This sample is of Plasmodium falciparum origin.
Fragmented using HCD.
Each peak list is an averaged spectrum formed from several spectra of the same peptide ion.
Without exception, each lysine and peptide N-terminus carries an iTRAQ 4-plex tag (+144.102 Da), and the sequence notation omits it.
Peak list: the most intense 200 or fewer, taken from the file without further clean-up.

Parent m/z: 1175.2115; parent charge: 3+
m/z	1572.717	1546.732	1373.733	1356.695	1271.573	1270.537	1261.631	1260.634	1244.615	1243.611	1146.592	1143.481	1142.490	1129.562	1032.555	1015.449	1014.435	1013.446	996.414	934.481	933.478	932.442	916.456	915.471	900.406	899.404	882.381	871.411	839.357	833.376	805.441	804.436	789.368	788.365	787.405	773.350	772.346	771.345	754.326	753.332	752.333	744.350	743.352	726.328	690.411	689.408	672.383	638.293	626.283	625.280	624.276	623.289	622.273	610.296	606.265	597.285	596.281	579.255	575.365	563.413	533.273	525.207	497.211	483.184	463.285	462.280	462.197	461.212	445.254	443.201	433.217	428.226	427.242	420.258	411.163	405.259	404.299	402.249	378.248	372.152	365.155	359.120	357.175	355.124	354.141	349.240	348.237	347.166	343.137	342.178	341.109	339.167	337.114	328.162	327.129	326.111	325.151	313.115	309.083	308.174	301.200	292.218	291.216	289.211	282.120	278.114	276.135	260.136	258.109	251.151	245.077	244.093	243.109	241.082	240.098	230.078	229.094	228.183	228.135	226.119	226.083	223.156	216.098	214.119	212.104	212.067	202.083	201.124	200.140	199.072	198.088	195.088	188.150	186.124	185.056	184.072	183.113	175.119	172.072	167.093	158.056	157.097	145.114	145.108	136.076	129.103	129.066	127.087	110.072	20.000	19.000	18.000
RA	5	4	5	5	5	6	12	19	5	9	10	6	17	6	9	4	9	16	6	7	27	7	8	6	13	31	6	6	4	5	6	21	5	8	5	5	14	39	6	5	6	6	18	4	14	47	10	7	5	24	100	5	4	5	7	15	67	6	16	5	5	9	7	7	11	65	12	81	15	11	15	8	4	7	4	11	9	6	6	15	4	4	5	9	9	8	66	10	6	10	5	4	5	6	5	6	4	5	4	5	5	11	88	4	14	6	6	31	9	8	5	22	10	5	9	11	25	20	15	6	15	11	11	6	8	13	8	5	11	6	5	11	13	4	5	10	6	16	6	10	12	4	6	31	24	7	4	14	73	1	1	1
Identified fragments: 110.072 (H immonium) | 136.076 (Y immonium) | 145.108 (intact tag) | 167.093 (internal GH-CO) | 172.072 (internal NG) | 184.072 (internal SN-H2O) | 186.124 (internal NV-CO) | 195.088 (internal GH) | 200.140 (internal NI-CO) | 202.083 (internal SN) | 214.119 (internal NV) | 216.098 (internal NE-CO) | 223.156 (internal HI-CO) | 226.083 (internal NE-H2O) | 228.135 (internal NI) | 229.094 (internal NN) | 230.078 (internal DN) | 240.098 (internal EQ-H2O) | 243.109 (internal QN) | 244.093 (internal NE) | 245.077 (internal ED) | 251.151 (internal HI) | 258.109 (internal EQ) | 260.136 (b1) | 276.135 (internal FQ) | 278.114 (internal NY) | 282.120 (internal SGH) | 291.216 (y1) | 292.218 (y1+i) | 308.174 (internal GHI) | 328.162 (internal NNV) | 339.167 (internal ENI-H2O) | 341.109 (internal EDN-H2O) | 342.178 (internal NIN) | 347.166 (b2) | 348.237 (y2) | 349.240 (y2+i) | 354.141 (internal QNE-H2O) | 357.175 (internal ENI) | 359.120 (internal EDN) | 372.152 (internal QNE) | 411.163 (internal ESGH) | 433.217 (a3) | 443.201 (b3-H2O) | 445.254 (y3-NH3) | 461.212 (b3) | 462.280 (y3) | 463.285 (y3+i) | 575.365 (y4) | 596.281 (a4) | 597.285 (a4+i) | 606.265 (b4-H2O) | 624.276 (b4) | 625.280 (b4+i) | 626.283 (b4+2i) | 672.383 (y5-NH3) | 689.408 (y5) | 690.411 (y5+i) | 743.352 (a5) | 744.350 (a5+i) | 754.326 (b5-NH3) | 771.345 (b5) | 772.346 (b5+i) | 773.350 (b5+2i) | 787.405 (y6-NH3) | 804.436 (y6) | 805.441 (y6+i) | 871.411 (a6) | 882.381 (b6-NH3) | 899.404 (b6) | 900.406 (b6+i) | 915.471 (y7-H2O) | 916.456 (y7-NH3) | 933.478 (y7) | 934.481 (y7+i) | 996.414 (b7-NH3) | 1013.446 (b7) | 1014.435 (b7+i) | 1015.449 (b7+2i) | 1032.555 (y8) | 1129.562 (y9-NH3) | 1142.490 (b8) | 1143.481 (b8+i) | 1146.592 (y9) | 1243.611 (y10-NH3) | 1244.615 (y10-NH3+i) | 1260.634 (y10) | 1261.631 (y10+i) | 1356.695 (y11-NH3)
Plausible peptides:
- DSNYFQNEQENINESGHINNVEDNINGK (0.99)
Modifications: only the fixed ones
Chemical formula: C141[13C]6H223N43[15N]2O56
Bonds covered: 18 of 27